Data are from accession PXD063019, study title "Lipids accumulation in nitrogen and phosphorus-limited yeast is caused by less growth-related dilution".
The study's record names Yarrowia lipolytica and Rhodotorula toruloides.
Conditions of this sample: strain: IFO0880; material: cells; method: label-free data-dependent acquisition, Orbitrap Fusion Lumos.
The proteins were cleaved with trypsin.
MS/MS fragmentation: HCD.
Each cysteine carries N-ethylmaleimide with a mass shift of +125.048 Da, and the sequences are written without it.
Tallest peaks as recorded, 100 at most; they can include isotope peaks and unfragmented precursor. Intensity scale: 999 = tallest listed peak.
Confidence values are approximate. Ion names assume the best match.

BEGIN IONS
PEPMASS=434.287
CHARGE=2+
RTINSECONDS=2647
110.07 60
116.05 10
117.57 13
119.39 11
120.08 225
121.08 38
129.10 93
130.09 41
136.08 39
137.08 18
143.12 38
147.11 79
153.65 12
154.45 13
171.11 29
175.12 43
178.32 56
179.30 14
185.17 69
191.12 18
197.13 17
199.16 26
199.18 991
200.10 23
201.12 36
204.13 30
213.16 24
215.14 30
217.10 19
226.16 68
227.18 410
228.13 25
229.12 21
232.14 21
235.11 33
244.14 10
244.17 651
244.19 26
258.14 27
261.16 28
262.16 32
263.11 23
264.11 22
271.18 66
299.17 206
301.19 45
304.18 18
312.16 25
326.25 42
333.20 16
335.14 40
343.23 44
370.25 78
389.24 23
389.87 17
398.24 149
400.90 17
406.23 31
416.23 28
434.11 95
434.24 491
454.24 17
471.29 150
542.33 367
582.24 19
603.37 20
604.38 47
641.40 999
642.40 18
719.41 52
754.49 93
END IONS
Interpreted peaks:
147.11  y1 +K
244.17  y2 +P
343.23  y3 +V
471.29  y5 +GA
542.33  y6 +A
641.40  y7 +V
754.49  y8 +I
227.18  b2 +LI
326.25  b3 +V
129.10  y1-18
130.09  y1-17
226.16  y2-18
199.18  a2
143.12  int. VA-28
171.11  int. VA
185.17  int. IV-28
197.13  int. VP
200.10  int. AGA
213.16  int. IV
228.13  int. VAG
299.17  int. VAGA
642.40  y7 M+1
Sequences that fit:
- LIVAGAVPK [very high]
Modified residues: none
Elemental formula: C41H74N10O10
Theoretical neutral mass: 866.5589 Da
Matched intensity: 67%
Order not shown by the fragments: G5-A6